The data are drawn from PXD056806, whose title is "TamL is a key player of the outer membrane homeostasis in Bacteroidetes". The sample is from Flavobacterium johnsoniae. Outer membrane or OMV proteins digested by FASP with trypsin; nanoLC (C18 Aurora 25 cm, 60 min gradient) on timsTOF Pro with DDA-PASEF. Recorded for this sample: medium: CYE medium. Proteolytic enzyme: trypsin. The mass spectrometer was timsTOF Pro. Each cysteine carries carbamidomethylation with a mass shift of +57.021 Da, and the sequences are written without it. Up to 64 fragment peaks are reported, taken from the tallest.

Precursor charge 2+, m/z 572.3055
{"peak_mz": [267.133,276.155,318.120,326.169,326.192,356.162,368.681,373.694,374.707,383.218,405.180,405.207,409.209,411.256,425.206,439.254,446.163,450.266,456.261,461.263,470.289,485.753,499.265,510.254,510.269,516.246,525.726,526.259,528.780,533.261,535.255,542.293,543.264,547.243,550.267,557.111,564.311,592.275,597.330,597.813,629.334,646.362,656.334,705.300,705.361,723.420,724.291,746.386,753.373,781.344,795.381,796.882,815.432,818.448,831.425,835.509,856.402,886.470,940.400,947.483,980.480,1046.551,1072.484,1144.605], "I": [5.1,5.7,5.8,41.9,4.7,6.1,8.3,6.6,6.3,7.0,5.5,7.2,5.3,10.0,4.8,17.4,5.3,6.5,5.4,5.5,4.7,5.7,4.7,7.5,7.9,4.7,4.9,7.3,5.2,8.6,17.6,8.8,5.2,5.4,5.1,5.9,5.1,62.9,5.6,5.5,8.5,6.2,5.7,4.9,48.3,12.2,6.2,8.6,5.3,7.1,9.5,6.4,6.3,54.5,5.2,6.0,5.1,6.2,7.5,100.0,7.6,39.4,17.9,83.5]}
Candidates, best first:
1. PVEIIGMGAEK (very high, 99%)
Mods: none | Calculated monoisotopic mass: 1142.6005 Da | Precursor mass error: -3.6 ppm | Matched intensity: 47% | Bond coverage: 7 of 10 | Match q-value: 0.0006 | Organism: Flavobacterium johnsoniae | Measured neutral mass: 1142.596 Da | Specificity: one end was not made by the enzyme
Annotated peaks: y2 = 276.155 | b3 = 326.169 | b4 = 439.254 | y5 = 535.255 | y6 = 592.275 | y7 = 705.361 | y8 = 818.448 | y9 = 947.483 | y10 = 1046.551